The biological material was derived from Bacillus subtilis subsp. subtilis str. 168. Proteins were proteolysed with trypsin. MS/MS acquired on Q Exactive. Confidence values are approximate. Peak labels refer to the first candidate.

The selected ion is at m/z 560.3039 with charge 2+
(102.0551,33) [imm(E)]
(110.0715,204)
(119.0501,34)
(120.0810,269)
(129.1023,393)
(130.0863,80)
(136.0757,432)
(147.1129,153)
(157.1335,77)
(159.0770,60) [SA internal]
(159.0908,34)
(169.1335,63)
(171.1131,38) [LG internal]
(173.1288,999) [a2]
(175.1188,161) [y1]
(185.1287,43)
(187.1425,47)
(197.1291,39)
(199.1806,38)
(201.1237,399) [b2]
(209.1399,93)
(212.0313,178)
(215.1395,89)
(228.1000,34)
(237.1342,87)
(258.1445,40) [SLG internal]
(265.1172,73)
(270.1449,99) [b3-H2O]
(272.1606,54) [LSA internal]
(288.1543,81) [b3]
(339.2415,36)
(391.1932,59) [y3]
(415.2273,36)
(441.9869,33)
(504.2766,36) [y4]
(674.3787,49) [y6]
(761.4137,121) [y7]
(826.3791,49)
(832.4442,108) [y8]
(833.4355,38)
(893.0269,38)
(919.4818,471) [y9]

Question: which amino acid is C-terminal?
R, that is, arginine.

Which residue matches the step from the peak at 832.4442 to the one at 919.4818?
They sit 87.0376 apart, and that matches serine (S) (residue mass 87.0320).

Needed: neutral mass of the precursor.
Neutral mass = 2 × (m/z − 1.00728) = 1118.593 Da.

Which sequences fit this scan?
{"SLSASLGISER": "almost certain"}

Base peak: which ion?
At m/z 173.1288 the ion is a2, which denotes the first 2 residues (SL), charge 1+, minus CO.

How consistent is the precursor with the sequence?
With a calculated m/z of 560.3039, the error comes to +0.1 ppm.

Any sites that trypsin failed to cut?
No missed cleavages.